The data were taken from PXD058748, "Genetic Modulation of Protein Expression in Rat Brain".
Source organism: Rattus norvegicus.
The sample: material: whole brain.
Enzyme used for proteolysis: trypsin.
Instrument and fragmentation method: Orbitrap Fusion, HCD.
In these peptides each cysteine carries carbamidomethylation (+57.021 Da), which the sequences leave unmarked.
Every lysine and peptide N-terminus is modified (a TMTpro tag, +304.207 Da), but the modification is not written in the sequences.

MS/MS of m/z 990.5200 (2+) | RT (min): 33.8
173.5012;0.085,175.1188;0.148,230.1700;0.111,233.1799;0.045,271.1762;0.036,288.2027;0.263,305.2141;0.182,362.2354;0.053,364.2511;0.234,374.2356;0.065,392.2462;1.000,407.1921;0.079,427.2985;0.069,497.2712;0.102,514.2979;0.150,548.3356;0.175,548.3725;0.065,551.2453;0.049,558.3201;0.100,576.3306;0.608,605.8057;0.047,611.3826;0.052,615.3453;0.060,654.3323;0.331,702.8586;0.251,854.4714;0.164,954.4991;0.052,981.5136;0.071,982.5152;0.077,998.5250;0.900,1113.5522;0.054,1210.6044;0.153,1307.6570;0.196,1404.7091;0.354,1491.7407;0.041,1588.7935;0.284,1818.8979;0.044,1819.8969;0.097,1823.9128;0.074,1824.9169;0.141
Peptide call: SPSPPPDGSPAATPEIR (99%)
Modifications: only the fixed ones; Bond coverage: 12 of 16; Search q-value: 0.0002; Protein: Myc box-dependent-interacting protein 1 (Bin1, O08839); Taxon: Rattus norvegicus; Neutral mass: 1979.025 Da
Fragment ions:
173.5012;0.085 ?,175.1188;0.148 y1+,230.1700;0.111 ?,233.1799;0.045 ?,271.1762;0.036 y2-NH3+,288.2027;0.263 y2+,305.2141;0.182 intact tag,362.2354;0.053 ?,364.2511;0.234 a1+,374.2356;0.065 ?,392.2462;1.000 b1+,407.1921;0.079 internal PPPD,427.2985;0.069 ?,497.2712;0.102 y4-NH3+,514.2979;0.150 y4+,548.3356;0.175 a3+,548.3725;0.065 ?,551.2453;0.049 internal PPPDGS,558.3201;0.100 b3-H2O+,576.3306;0.608 b3+,605.8057;0.047 y12++,611.3826;0.052 ?,615.3453;0.060 y5+,654.3323;0.331 y13++,702.8586;0.251 y14++,854.4714;0.164 y8+,954.4991;0.052 ?,981.5136;0.071 parent-H2O++,982.5152;0.077 b7+,998.5250;0.900 y10+,1113.5522;0.054 y11+,1210.6044;0.153 y12+,1307.6570;0.196 y13+,1404.7091;0.354 y14+,1491.7407;0.041 y15+,1588.7935;0.284 y16+,1818.8979;0.044 ?,1819.8969;0.097 ?,1823.9128;0.074 ?,1824.9169;0.141 ?